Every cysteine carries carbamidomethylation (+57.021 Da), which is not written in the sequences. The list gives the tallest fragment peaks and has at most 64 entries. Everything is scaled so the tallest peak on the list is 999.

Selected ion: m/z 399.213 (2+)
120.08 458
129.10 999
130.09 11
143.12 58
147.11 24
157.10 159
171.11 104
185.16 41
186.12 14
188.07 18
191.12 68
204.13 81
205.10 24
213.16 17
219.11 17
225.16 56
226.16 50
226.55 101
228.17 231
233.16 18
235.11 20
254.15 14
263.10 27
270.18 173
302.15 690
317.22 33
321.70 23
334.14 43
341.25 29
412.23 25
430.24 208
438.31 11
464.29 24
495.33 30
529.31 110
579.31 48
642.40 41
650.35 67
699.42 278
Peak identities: y1 +K at 147.11; y2 +G at 204.13; y3 +L at 317.22; y4 +F at 464.29; y5 +D at 579.31; y6 +A at 650.35; b2 +FA at 219.11; b3 +D at 334.14; y1-H2O at 129.10; y1-NH3 at 130.09; y2-H2O at 186.12; a2 at 191.12; imm(F) at 120.08
Peptide matches: {"FADFLGK": 0.99}
Monoisotopic mass: 796.4119 Da; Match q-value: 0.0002; Protein: Maltose-binding periplasmic protein (Ferpe_0984, H9UC51); Observed mass: 796.411 Da

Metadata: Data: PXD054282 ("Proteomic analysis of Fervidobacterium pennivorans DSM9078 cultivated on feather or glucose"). The sample was prepared from Fervidobacterium pennivorans DSM 9078. Recorded for this sample: strain: DSM 9078; genome: CP003260. The protease used was trypsin. The instrument used was Orbitrap Exploris 480.